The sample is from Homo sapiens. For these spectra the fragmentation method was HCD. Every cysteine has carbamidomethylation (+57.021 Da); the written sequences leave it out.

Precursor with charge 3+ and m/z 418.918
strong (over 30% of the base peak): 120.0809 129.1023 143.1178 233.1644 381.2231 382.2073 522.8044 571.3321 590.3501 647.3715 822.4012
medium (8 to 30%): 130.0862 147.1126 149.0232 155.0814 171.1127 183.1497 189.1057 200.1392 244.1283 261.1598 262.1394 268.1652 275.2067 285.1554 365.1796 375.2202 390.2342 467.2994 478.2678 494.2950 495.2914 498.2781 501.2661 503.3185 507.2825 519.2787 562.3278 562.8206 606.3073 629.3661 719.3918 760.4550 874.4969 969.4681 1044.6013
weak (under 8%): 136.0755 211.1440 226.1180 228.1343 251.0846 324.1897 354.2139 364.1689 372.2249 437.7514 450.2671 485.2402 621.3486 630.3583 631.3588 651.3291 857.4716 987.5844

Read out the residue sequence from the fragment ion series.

The precursor has m/z 418.918 and charge 3+, which gives a neutral mass of 1253.732 Da.

y series, reading in from the C-terminus, initial value water plus a proton (19.018):
y1 147.1126: +128.0948 = K
y2 262.1394: +115.0268 = D
y3 390.2342: +128.0948 = K
y4 503.3185: +113.0843 = L/I
y5 590.3501: +87.0316 = S
y6 647.3715: +57.0214 = G
y7 760.4550: +113.0835 = L/I
y8 874.4969: +114.0419 = N
y9 987.5844: +113.0875 = L/I
y10 1044.6013: +57.0169 = G
Final y -> MH+: 210.14 = possibly L/I + P

The b series goes from the N-terminus, and its starting value is a proton (1.007):
b2 211.1440: +210.1367 = possibly L/I + P
b3 268.1652: +57.0212 = G
b5 495.2914: +227.1262 = possibly A + R, or L/I + N, or Q + V

Combined: (210.1367 Da)GLNLGSLKDK. These steps give only the mass of each gap. L stands for leucine or isoleucine, which have the same mass.

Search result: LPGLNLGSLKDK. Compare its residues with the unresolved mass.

LP accounts for the 210.1367 gap (calc. 210.137).
Its calculated mass is 1253.734 Da, and the precursor gives 1253.732.

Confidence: 0.99
Fragment annotation: 129.1023 [y1-H2O]; 130.0862 [y1-NH3]; 143.1178 [internal GL-CO]; 147.1126 [y1]; 155.0814 [internal PG]; 171.1127 [internal GL]; 183.1497 [a2]; 200.1392 [internal LN-CO]; 211.1440 [b2]; 228.1343 [internal LN]; 244.1283 [y2-H2O]; 262.1394 [y2]; 268.1652 [b3]; 285.1554 [internal GLN]; 324.1897 [y6^2]; 372.2249 [y3-H2O]; 381.2231 [y11^3]; 382.2073 [internal PGLN]; 390.2342 [y3]; 437.7514 [y8^2]; 467.2994 [a5]; 478.2678 [b5-NH3]; 494.2950 [y9^2]; 495.2914 [b5]; 503.3185 [y4]; 522.8044 [y10^2]; 562.3278 [y11-H2O^2]; 562.8206 [y11-NH3^2]; 571.3321 [y11^2]; 590.3501 [y5]; 629.3661 [y6-H2O]; 647.3715 [y6]; 760.4550 [y7]; 857.4716 [y8-NH3]; 874.4969 [y8]; 987.5844 [y9]; 1044.6013 [y10]